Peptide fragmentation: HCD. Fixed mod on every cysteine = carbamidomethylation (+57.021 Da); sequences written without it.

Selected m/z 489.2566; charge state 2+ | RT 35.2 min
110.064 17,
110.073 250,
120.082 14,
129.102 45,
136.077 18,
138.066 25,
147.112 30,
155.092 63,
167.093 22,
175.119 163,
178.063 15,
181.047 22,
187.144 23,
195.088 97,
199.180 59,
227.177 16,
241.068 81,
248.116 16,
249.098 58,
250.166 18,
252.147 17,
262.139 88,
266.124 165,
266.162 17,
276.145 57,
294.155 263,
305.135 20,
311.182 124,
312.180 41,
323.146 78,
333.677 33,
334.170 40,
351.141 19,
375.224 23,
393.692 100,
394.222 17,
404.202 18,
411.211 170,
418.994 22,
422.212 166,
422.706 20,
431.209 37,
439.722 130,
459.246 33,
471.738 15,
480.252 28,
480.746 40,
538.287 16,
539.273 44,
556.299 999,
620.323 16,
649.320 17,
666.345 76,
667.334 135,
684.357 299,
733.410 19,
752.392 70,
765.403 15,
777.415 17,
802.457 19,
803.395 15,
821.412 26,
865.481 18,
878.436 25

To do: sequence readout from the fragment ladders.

With m/z 489.2566 and charge 2+, the precursor has a neutral mass of 976.499 Da.

With water plus a proton (19.018) as the starting point, the y ladder from the C-terminus reads:
y1 175.119: +156.101 = R
y2 312.180: +137.061 = H
y3 459.246: +147.066 = F
y4 556.299: +97.053 = P
y5 684.357: +128.058 = Q
y6 821.412: +137.055 = H
y7 878.436: +57.024 = G
Intact peptide (MH+) less the final y ion: 99.07 = V

b series, read from the N-terminus, beginning at a proton (1.007):
b 294.155: +293.148 = possibly H + R
b 422.212: +128.057 = Q
b 803.395: +381.183 = unidentified residues
Taking water and the last b ion from MH+ leaves 156.10 = R

VGHQPFHR, calculated mass 976.499 Da, is the peptide that was matched.

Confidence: confident
Explained peaks:
| m/z | ion |
|---|---|
| 556.299 | y4 |
| 684.357 | y5 |
| 294.155 | b3 |
| 110.073 | immonium H |
| 411.211 | y6(2+) |
| 422.212 | b4 |
| 266.124 | int. HQ |
| 175.119 | y1 |
| 667.334 | y5-NH3 |
| 439.722 | y7(2+) |
| 195.088 | int. GH |
| 323.146 | int. GHQ |
| 276.145 | b3-H2O |
| 129.102 | a2 |
| 539.273 | y4-NH3 |
| 312.180 | y2 |
| 480.746 | precursor-NH3(2+) |
| 334.170 | y5-NH3(2+) |
| 431.209 | y7-NH3(2+) |
| 459.246 | y3 |
| 480.252 | precursor-H2O(2+) |
| 821.412 | y6 |
| 878.436 | y7 |
| 167.093 | int. GH-CO |
| 404.202 | b4-H2O |
| 266.162 | a3 |
| 394.222 | a4 |
| 538.287 | y4-H2O |
| 803.395 | b7 |
| 120.082 | immonium F |